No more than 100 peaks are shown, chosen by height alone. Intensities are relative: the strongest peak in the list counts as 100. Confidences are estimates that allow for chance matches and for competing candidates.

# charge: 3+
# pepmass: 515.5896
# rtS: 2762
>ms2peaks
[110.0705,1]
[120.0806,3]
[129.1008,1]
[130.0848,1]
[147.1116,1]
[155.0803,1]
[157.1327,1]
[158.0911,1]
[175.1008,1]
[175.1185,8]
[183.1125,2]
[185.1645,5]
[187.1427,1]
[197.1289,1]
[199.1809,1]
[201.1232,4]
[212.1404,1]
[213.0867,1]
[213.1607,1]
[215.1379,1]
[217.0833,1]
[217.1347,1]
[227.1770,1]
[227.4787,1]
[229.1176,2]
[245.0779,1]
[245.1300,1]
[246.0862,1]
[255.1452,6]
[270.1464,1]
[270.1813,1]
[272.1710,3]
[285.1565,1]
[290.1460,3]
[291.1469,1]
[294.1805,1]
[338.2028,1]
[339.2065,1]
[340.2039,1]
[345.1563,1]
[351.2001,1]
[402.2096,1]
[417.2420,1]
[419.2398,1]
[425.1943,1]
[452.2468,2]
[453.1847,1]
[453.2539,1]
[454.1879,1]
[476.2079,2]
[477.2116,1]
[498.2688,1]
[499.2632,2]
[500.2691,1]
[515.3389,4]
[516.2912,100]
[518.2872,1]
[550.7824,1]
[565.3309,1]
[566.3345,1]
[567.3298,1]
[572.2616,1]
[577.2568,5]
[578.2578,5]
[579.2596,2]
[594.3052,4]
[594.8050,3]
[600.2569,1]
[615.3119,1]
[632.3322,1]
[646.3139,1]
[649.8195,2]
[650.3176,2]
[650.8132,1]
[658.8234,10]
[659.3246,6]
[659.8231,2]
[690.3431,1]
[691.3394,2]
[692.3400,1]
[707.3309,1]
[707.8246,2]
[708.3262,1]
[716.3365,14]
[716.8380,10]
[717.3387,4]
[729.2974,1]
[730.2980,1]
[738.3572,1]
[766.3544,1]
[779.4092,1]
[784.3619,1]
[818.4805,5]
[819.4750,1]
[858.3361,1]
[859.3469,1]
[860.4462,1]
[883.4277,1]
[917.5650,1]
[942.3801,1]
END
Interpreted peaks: none
Suggested sequence: no peptide assigned
Observed mass: 1543.747 Da

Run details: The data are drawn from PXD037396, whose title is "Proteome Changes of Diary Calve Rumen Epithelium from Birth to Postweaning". Biological source: Bos taurus. Experimental condition: strain: Holstein; material: rumen epithelium. Cleaved with trypsin. The instrument in this experiment was Q Exactive HF; ions were fragmented by HCD.